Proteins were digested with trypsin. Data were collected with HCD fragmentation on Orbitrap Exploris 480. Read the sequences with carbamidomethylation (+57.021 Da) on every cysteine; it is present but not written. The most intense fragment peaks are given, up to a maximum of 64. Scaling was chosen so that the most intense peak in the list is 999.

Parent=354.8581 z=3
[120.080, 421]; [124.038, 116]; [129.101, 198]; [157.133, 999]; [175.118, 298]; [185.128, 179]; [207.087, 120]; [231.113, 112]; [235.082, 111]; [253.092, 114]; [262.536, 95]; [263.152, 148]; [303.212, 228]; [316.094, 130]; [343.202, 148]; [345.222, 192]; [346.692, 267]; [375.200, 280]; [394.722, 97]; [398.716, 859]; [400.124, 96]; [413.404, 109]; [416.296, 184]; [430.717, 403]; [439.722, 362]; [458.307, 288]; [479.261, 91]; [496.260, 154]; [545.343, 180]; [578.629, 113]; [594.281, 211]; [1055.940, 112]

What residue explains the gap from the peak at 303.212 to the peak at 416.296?
The two peaks differ by 113.084; this matches leucine or isoleucine (L/I), residue mass 113.084.

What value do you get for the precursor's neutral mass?
The calculation (m/z − 1.00728) × 3 returns 1061.552 Da.

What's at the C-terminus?
Arginine [R].

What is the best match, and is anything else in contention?
ALEGM[+15.9949]EIKR - 0.99

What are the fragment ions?
157.13 -> a2, 430.72 -> y7-H2O^2+, 439.72 -> y7^2+, 175.12 -> y1, 375.20 -> y6^2+, 346.69 -> y5^2+, 303.21 -> y2, 416.30 -> y3, 545.34 -> y4, 185.13 -> b2, 496.26 -> y8^2+, 343.20 -> y6-CH4SO^2+

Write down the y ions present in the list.
y1, y2, y3, y4, y5, y6, y7 and y8.

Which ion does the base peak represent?
m/z 157.133 corresponds to a2, i.e. the first 2 residues (AL), charge 1+, minus CO.

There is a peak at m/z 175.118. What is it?
It is y1 at m/z 175.118: the last residue (R), charge 1+.

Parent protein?
P-granule-associated novel protein 1 (pan-1, Q9U3A0), residues 416 to 424.